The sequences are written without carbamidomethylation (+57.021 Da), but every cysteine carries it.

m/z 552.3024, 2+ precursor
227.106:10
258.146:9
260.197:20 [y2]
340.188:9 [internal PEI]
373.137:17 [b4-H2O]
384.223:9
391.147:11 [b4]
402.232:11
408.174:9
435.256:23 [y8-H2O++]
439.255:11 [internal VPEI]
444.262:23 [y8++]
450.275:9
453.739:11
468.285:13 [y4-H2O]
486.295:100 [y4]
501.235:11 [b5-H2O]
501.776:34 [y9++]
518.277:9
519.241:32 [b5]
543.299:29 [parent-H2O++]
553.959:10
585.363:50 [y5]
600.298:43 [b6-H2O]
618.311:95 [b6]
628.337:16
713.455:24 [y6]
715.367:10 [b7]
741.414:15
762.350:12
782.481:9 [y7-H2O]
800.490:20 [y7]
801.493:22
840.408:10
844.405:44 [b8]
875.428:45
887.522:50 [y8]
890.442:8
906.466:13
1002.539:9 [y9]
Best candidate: TDSSKVPEIK
Match probability: 99%
Mods: none; Chemical formula: C47H82N12O18; Theoretical neutral mass: 1102.5870 Da; Intensity explained: 75%; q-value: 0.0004

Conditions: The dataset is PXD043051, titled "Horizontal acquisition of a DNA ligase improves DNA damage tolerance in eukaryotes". The analysed material came from Adineta vaga. Recorded for this sample: material: whole animal soluble protein extract. Digest: trypsin. Instrument used: timsTOF Pro.